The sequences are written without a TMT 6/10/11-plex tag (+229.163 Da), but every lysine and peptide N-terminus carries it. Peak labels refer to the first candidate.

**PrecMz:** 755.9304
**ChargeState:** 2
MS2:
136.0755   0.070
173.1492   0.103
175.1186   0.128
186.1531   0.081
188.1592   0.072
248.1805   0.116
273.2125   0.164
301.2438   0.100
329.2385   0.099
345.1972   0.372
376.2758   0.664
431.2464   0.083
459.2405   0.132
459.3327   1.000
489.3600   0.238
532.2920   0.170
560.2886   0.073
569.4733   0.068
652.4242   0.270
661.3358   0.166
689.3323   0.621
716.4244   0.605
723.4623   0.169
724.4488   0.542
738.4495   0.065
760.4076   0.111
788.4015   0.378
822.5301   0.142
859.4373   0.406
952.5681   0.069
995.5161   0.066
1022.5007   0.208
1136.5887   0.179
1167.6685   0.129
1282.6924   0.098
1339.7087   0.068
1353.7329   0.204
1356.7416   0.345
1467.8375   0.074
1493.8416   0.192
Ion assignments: 376.2758 = y1 | 689.3323 = b4 | 859.4373 = b6 | 788.4015 = b5 | 345.1972 = b1 | 652.4242 = y3 | 489.3600 = y2 | 1022.5007 = b7 | 532.2920 = a3 | 723.4623 = y4 | 661.3358 = a4 | 822.5301 = y5 | 459.2405 = b2 | 760.4076 = a5 | 431.2464 = a2 | 560.2886 = b3 | 136.0755 = immonium Y
Top hit: DNTEVAYLK 99%
Modified residues: only the fixed ones
Calculated monoisotopic mass: 1509.8445 Da
Bond coverage: 8 of 8
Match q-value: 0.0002
Neutral mass: 1509.846 Da

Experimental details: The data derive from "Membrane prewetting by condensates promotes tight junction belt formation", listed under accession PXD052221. Taxonomy: Canis lupus familiaris. Cleaved with trypsin. Instrument of acquisition: Orbitrap Fusion Lumos.